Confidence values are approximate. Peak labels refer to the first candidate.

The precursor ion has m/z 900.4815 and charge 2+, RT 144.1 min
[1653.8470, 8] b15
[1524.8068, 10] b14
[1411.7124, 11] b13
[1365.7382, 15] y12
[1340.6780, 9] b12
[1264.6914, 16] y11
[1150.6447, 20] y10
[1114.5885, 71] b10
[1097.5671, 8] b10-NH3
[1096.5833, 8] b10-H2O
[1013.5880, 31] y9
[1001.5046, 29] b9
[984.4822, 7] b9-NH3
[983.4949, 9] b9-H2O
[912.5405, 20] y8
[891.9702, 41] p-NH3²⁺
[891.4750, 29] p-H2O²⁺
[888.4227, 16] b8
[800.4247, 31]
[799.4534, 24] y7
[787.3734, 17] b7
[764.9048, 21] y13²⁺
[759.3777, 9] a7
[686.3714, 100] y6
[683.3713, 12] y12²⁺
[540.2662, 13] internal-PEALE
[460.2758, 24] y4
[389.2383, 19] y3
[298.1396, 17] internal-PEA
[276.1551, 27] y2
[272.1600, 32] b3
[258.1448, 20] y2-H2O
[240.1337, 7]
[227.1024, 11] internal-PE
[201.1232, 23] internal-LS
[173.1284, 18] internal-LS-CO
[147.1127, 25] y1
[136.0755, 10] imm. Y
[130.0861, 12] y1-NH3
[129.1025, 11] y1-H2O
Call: ALSYTNHTLLPEALEK
Reliability: 0.99
Molecular formula: C81H130N20O26; Precursor error: +1.1 ppm; Intensity explained: 95%; Bond coverage: 12 of 15; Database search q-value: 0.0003; Order not fixed by the main ion series: A1-S3, P11-E12

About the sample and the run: Protein cleavage by trypsin. Precursors were fragmented using HCD; instrument: Q Exactive.